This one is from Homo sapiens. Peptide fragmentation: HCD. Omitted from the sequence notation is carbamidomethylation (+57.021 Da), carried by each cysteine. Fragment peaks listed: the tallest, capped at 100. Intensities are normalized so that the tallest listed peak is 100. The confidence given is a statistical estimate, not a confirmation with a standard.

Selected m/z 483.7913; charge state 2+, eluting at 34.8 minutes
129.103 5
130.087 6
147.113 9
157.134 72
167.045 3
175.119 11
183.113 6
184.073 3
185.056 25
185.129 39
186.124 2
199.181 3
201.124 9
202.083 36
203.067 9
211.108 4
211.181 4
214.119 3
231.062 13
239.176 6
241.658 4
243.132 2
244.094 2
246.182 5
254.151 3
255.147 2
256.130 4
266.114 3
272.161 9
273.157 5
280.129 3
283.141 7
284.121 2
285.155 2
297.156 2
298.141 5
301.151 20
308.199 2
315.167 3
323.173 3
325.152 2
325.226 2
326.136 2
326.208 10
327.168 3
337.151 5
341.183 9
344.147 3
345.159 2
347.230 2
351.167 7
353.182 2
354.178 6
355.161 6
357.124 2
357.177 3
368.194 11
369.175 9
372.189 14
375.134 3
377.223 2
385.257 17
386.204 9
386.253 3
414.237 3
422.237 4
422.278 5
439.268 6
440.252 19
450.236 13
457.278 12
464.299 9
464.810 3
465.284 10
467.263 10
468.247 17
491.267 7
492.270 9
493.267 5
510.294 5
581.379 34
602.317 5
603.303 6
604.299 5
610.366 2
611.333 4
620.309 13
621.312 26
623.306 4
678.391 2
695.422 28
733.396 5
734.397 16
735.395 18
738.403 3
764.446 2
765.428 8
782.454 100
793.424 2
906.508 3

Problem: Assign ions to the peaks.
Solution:
175.119,y1
385.257,y3
241.658,y4(2+)
581.379,y5
695.422,y6
782.454,y7
185.129,b2
272.161,b3
386.204,b4
464.299,y4-H2O
465.284,y4-NH3
678.391,y6-NH3
764.446,y7-H2O
765.428,y7-NH3
439.268,y8-H2O(2+)
254.151,b3-H2O
368.194,b4-H2O
369.175,b4-NH3
467.263,b5-H2O
468.247,b5-NH3
157.134,a2
183.113,internal LS-H2O
184.073,internal SN-H2O
186.124,internal NV-CO
201.124,internal LS
202.083,internal SN
214.119,internal NV
283.141,internal SNV-H2O
297.156,internal LSN-H2O
301.151,internal SNV
308.199,internal PPL
315.167,internal LSN
414.237,internal LSNV

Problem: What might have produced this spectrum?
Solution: ALSNVPPLR (99%)

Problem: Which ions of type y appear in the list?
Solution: y1, y3, y4, y5, y6 and y7.

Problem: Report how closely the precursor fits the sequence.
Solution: The error is +2.3 ppm relative to the theoretical m/z of 483.7902.

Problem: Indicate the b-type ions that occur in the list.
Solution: b2, b3 and b4.

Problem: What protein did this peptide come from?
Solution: Ubiquitin carboxyl-terminal hydrolase 39 (USP39, Q53GS9), residues 242 to 250.